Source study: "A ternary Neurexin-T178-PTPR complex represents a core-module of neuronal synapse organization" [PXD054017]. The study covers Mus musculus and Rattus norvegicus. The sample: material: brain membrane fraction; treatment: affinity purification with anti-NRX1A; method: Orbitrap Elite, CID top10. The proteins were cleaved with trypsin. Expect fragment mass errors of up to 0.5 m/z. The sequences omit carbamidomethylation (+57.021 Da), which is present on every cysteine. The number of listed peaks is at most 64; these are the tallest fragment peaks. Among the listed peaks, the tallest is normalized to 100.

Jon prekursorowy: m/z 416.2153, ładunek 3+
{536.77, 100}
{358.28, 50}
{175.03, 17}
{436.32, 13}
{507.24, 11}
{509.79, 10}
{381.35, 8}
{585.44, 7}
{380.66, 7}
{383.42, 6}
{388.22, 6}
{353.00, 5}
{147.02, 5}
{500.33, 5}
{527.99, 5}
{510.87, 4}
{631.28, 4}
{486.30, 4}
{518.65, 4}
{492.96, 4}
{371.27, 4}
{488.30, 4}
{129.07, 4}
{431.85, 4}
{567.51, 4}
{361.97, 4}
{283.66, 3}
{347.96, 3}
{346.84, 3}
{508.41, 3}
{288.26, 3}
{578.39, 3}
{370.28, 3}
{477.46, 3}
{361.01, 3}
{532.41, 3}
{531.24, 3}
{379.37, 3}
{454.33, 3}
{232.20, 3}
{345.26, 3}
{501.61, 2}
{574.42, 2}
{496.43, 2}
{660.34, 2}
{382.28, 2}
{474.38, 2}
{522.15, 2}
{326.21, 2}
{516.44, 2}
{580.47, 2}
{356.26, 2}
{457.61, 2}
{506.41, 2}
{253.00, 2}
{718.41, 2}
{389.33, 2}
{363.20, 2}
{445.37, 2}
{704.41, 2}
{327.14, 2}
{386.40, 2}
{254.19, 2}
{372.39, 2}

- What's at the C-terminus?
  R (arginine).

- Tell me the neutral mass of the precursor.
  1245.624 Da. Working: subtract the proton mass 1.00728 from the m/z, then multiply by 3.

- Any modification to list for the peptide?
  No reportable modification.

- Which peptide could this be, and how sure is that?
  SSPLHFAAGFGR (confidence 99%)

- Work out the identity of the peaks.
  232.20 [y2], 436.32 [y4], 507.24 [y5], 578.39 [y6], 358.28 [y10^3], 522.15 [b5], 147.02 [a2], 175.03 [y1 or b2], 536.77 [y10^2 or b11^2]

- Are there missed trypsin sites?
  None present.

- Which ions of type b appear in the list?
  b5.